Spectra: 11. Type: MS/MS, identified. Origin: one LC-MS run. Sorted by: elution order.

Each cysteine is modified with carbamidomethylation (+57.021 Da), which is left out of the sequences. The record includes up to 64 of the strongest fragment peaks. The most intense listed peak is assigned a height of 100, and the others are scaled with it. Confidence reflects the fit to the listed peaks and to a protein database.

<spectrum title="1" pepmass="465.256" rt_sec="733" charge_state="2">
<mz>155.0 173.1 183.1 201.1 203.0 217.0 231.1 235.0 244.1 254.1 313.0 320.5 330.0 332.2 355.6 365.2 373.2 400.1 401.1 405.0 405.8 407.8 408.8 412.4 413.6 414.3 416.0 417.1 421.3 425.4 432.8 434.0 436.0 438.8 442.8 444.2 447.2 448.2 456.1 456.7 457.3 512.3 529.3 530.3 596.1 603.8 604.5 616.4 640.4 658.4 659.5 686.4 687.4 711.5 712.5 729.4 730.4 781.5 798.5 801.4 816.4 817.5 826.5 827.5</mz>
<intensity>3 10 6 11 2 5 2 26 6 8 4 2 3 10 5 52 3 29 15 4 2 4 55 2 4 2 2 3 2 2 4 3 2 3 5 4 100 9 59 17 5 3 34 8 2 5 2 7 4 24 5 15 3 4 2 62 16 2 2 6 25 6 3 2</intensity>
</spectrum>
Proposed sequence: LSAEERPK
Est. probability: 99%
Assigned peaks: 173.1 is a2 | 183.1 is b2-18 | 201.1 is b2 | 254.1 is b3-18 | 365.2 is y6^2 | 400.1 is y3 or y7-18^2 | 408.8 is y7^2 | 456.1 is p-18^2 | 529.3 is y4 | 640.4 is y5-18 | 658.4 is y5 | 659.5 is y5 M+1 | 686.4 is b6 | 687.4 is b6 M+1 | 711.5 is y6-18 | 729.4 is y6 | 730.4 is y6 M+1 | 798.5 is y7-18 | 816.4 is y7 | 817.5 is y7 M+1

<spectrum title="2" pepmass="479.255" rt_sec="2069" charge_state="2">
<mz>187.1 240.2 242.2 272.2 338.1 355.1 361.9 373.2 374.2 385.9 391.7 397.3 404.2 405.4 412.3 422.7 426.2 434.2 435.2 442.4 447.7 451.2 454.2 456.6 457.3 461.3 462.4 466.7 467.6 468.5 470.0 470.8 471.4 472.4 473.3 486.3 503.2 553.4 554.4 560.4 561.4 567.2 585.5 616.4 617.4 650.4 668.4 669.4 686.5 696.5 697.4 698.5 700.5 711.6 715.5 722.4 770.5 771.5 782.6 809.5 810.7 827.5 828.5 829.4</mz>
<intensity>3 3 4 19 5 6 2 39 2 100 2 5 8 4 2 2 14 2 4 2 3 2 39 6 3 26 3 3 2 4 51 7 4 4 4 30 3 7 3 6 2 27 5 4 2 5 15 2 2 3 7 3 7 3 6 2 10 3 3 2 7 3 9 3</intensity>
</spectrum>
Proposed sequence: EQDVLTPR
Est. probability: 99%
Assigned peaks: 240.2 is b2-18 | 272.2 is y2 | 355.1 is b3-18 | 373.2 is y3 | 374.2 is y3 M+1 | 454.2 is b4-18 | 470.0 is p-18^2 | 472.4 is b4 | 486.3 is y4 | 567.2 is b5-18 | 668.4 is b6-18 | 700.5 is y6 | 828.5 is y7 | 829.4 is y7 M+1

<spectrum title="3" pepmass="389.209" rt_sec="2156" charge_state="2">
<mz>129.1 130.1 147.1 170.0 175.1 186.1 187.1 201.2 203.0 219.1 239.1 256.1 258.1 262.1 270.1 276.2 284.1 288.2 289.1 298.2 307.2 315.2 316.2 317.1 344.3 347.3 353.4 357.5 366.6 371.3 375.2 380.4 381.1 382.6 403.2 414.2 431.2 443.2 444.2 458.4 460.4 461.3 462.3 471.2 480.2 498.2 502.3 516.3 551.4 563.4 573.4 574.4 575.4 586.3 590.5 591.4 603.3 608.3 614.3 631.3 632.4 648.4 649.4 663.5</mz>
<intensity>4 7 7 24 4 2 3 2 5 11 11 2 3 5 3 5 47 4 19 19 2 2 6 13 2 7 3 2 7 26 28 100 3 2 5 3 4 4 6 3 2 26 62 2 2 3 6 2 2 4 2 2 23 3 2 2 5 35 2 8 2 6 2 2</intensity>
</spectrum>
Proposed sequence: DSISLSR
Est. probability: 95%
Assigned peaks: 203.0 is b2 | 262.1 is y2 | 298.2 is b3-18 | 316.2 is b3 | 375.2 is y3 | 380.4 is p-18^2 | 403.2 is b4 | 444.2 is y4-18 | 462.3 is y4 | 498.2 is b5-18 | 575.4 is y5 | 603.3 is b6

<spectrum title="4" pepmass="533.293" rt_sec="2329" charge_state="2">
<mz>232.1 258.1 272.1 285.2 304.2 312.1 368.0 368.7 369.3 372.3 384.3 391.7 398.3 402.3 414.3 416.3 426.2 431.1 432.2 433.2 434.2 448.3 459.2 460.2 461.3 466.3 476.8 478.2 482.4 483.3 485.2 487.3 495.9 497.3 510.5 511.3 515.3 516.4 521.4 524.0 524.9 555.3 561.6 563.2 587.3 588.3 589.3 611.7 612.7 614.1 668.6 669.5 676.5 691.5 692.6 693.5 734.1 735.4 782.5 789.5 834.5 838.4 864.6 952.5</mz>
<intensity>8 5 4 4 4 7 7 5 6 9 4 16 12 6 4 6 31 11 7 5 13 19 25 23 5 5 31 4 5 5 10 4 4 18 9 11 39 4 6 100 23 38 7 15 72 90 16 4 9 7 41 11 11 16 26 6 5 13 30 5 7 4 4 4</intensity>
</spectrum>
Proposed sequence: IGINLEGHGR
Est. probability: 99%
Assigned peaks: 232.1 is y2 | 369.3 is y3 | 391.7 is y7^2 | 398.3 is b4 | 426.2 is y4 | 448.3 is y8^2 | 476.8 is y9^2 | 511.3 is b5 | 524.0 is p-18^2 | 555.3 is y5 | 668.6 is y6 | 669.5 is y6 M+1 | 782.5 is y7 | 834.5 is b8 | 952.5 is y9

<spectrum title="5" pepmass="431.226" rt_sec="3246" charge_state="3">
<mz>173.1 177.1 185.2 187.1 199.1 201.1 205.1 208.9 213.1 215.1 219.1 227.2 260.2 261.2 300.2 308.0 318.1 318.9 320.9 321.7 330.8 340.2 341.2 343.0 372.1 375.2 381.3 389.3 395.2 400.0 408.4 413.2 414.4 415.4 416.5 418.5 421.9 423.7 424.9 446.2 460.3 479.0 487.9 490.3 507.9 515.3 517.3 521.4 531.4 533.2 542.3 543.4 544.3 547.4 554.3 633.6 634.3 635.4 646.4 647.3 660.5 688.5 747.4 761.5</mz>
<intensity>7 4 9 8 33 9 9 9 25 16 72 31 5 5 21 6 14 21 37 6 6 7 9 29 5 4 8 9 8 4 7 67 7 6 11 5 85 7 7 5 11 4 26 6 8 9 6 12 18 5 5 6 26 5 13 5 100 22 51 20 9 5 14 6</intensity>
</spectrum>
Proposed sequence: GFIGASVEAANQK
Est. probability: 99%
Assigned peaks: 177.1 is a2 | 187.1 is b2-18 | 205.1 is b2 | 300.2 is b3-18 | 318.1 is b3 | 330.8 is y6^2 | 375.2 is b4 | 389.3 is y3 | 423.7 is y8^2 | 446.2 is b5 | 460.3 is y4 | 487.9 is y10^2 | 515.3 is b6-18 | 531.4 is y5 | 533.2 is b6 | 544.3 is y11^2 | 660.5 is y6 | 761.5 is b8

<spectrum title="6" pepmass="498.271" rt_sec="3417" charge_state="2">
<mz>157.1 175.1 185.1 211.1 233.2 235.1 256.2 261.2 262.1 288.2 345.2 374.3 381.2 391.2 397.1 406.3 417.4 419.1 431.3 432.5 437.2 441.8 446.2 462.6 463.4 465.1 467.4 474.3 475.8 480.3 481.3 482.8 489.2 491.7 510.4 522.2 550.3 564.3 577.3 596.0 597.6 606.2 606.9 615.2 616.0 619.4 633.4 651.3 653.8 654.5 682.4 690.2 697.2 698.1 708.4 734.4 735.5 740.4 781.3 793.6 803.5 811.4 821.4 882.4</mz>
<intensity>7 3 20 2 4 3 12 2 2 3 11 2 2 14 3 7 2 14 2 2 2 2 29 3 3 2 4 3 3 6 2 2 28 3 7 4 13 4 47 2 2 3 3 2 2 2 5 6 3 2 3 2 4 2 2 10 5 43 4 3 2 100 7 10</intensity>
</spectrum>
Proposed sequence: LAAYMTGIR
Est. probability: 99%
Assigned peaks: 175.1 is y1 | 185.1 is b2 | 256.2 is b3 | 288.2 is y2 | 345.2 is y3 | 391.2 is a4 | 406.3 is y7^2 | 419.1 is b4 | 441.8 is y8^2 | 446.2 is y4 | 489.2 is p-18^2 | 550.3 is b5 | 577.3 is y5 | 633.4 is b6-18 | 651.3 is b6 | 708.4 is b7 | 740.4 is y6 | 811.4 is y7 | 821.4 is b8 | 882.4 is y8

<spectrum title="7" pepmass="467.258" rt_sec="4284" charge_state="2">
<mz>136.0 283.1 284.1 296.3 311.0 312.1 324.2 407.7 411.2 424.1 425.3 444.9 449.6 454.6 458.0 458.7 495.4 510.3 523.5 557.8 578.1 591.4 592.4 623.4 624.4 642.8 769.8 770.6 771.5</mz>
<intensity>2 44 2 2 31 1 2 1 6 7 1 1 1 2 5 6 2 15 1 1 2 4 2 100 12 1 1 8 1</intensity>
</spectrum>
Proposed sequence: YFLVTYK
Est. probability: 99%
Assigned peaks: 283.1 is a2 | 311.0 is b2 | 411.2 is y3 | 424.1 is b3 | 425.3 is b3 M+1 | 510.3 is y4 | 623.4 is y5 | 770.6 is y6 | 771.5 is y6 M+1

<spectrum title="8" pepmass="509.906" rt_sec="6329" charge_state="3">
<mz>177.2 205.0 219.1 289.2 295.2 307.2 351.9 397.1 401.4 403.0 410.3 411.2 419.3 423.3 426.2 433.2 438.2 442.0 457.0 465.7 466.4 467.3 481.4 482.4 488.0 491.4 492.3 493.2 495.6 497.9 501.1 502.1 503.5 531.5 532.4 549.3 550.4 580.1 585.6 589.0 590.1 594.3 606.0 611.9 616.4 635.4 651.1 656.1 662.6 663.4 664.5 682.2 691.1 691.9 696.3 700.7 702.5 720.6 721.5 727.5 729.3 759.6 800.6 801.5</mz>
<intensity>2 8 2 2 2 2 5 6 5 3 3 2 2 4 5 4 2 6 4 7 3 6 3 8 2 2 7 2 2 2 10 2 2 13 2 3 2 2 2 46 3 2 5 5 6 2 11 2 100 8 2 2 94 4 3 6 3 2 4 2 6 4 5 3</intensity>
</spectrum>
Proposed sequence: FGFDMEVLYHNR
Est. probability: 99%
Assigned peaks: 205.0 is b2 | 426.2 is y3 | 467.3 is b4 | 531.5 is y8^2 | 589.0 is y9^2 or y4 | 662.6 is y10^2 | 691.1 is y11^2 | 702.5 is y5

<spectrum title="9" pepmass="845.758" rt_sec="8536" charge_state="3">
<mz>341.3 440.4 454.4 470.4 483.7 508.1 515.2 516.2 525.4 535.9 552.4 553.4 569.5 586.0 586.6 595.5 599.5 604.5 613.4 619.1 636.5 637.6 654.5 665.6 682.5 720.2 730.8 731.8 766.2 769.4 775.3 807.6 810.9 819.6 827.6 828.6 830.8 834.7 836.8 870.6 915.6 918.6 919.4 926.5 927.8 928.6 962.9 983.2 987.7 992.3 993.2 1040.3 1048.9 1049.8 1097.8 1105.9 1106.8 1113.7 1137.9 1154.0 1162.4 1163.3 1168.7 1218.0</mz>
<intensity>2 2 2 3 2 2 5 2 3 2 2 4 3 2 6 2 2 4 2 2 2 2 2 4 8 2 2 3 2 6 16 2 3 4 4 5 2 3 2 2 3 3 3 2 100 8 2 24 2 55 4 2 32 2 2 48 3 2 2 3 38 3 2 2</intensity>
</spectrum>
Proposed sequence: VIINLEPTYCDSLFDMVIHQK
Est. probability: 90%
Assigned peaks: 553.4 is b5 | 682.5 is b6 | 775.3 is y19^3 | 828.6 is y13^2 | 927.8 is y15^2 | 983.2 is y16-18^2 | 992.3 is y16^2 | 1048.9 is y17^2 | 1105.9 is y18^2 | 1162.4 is y19^2

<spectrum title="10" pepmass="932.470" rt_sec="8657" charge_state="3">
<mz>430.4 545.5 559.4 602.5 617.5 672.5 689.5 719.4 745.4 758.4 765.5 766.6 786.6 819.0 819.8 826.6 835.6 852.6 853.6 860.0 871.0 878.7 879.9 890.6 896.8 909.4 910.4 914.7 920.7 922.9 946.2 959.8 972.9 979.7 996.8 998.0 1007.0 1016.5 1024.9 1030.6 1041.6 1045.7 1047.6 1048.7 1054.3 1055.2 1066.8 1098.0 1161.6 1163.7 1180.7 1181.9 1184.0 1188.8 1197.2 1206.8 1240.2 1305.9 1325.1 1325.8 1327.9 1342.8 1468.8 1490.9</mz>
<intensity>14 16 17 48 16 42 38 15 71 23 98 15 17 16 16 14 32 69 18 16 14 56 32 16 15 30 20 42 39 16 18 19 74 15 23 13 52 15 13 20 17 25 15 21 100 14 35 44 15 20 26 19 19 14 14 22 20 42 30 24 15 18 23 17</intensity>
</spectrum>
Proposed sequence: QGNIYIYPEQVYFNSTLYGDLGLK
Est. probability: 99%
Assigned peaks: 430.4 is y4 | 545.5 is y5 | 559.4 is b5-17 | 602.5 is y6 | 672.5 is b6-17 | 689.5 is b6 | 765.5 is y7 | 766.6 is y7 M+1 | 835.6 is b7-17 | 852.6 is b7 | 853.6 is b7 M+1 | 878.7 is y8 | 879.9 is y8 M+1 | 909.4 is b15^2 | 959.8 is b16^2 | 972.9 is y17^2 | 979.7 is y9 | 1016.5 is b17^2 | 1048.7 is y10-18 | 1054.3 is y18^2 | 1066.8 is y10 | 1098.0 is b18^2 | 1163.7 is y11-17 | 1180.7 is y11 | 1181.9 is y11 M+1 | 1184.0 is b20^2 or y20-17^2 | 1206.8 is b10 | 1305.9 is b11 or y22^2 | 1327.9 is y12 | 1468.8 is b12 | 1490.9 is y13

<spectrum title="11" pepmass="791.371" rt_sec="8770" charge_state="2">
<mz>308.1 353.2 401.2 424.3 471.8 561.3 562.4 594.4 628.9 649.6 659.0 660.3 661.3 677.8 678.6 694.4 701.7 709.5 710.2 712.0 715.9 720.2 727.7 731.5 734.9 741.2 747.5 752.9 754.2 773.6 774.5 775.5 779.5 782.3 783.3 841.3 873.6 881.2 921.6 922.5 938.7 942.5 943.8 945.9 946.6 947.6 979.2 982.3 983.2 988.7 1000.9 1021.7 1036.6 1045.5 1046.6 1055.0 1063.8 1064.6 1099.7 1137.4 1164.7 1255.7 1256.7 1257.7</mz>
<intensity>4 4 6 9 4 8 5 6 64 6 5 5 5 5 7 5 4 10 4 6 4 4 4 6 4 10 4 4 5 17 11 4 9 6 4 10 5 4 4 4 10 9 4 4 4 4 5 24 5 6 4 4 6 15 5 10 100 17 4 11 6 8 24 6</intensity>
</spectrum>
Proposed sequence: [-17.0265]-QIQALGFSYDWDR
Est. probability: 90%
Assigned peaks: 353.2 is b3 | 424.3 is b4 | 594.4 is b6 | 741.2 is b7 | 754.2 is y5 | 841.3 is y6 | 1045.5 is y8 | 1046.6 is y8 M+1

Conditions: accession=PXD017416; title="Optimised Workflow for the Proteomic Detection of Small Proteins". The analysed material came from Bacillus subtilis subsp. subtilis str. 168. The peptides come from proteins digested with trypsin. Fragmentation used: CID. Fragment m/z values are accurate only to about 0.5.